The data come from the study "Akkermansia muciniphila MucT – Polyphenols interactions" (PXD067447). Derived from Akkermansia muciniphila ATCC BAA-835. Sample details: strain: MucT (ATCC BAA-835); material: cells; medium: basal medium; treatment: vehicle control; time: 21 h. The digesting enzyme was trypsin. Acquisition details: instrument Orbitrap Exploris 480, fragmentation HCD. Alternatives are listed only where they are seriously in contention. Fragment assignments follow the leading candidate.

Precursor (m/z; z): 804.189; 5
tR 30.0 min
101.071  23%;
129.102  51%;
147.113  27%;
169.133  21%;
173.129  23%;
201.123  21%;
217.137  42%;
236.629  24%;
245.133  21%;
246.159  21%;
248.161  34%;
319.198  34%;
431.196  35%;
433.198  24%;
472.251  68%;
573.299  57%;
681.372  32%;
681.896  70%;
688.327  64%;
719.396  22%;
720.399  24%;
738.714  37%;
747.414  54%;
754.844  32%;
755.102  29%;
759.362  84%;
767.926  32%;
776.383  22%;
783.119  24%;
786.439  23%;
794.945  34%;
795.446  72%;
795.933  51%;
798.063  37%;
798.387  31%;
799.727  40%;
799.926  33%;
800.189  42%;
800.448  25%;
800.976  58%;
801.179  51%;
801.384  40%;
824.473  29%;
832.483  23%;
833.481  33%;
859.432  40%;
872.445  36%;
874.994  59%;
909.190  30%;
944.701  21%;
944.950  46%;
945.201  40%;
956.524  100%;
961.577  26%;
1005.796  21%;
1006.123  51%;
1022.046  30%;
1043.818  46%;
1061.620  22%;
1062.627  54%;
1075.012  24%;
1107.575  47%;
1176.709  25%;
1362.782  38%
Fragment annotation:
* 246.159 = y2+
* 472.251 = y4+
* 236.629 = y4++
* 573.299 = y5+
* 688.327 = y6+
* 759.362 = y7+
* 872.445 = y8+
* 859.432 = y14++
* 101.071 = imm(Q)
ID: [-17.0265]-QNGSGQM[+15.9949]DLFEERHLKTVDDFRHEYIIADTPEAR
Match confidence: weak, 60%
Observed mass: 4015.909 Da
Further peaks fit a co-eluting peptide: IMGEITKITEGIATK/2 at m/z 802.95, with y1+ 147.113, b2+ 245.133, y2+ 248.161, y3+ 319.198, b4+ 431.196, y7+ 719.396, y10+ 1061.620